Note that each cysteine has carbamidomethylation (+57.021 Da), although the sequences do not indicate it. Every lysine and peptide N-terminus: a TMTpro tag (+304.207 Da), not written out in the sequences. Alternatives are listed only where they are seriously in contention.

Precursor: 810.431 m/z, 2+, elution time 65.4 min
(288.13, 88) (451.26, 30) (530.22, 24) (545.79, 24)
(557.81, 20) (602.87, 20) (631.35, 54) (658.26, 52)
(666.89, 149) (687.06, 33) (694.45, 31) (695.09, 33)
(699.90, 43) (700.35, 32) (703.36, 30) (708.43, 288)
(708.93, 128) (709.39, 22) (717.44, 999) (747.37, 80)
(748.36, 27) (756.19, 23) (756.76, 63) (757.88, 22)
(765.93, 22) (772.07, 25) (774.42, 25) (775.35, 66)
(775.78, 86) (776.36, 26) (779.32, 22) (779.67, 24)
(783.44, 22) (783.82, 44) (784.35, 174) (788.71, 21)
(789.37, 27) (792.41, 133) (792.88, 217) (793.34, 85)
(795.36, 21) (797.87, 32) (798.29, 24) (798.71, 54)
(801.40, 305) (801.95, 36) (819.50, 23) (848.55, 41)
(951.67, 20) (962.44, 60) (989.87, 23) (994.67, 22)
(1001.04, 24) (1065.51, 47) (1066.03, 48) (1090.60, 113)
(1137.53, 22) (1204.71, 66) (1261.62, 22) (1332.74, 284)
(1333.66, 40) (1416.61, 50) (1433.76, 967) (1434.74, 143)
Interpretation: ELSLTNGANGATPA
Match probability: 99%
Modified residues: only the fixed ones | Cleavages seen: 8 of 13 | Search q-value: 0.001 | Organism: Streptomyces formicae | Neutral mass: 1618.847 Da | Cleavage: one end was not made by the enzyme
Ions assigned:
288.13  y3
530.22  y6
658.26  y8
747.37  b4
748.36  b4 iso1
801.40  prec-H2O(2+)
848.55  b5
962.44  b6
1090.60  b8
1204.71  b9
1261.62  b10
1332.74  b11
1333.66  b11 iso1
1433.76  b12
1434.74  b12 iso1

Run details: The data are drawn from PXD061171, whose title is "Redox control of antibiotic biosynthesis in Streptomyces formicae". Organism of origin: Streptomyces formicae. Experimental condition: material: whole-cell biomass; medium: SFM agar; time: 5 days growth. Digested with trypsin. Instrument = Orbitrap Eclipse; fragmentation = CID. MS2 resolution: low (0.5 m/z tolerance).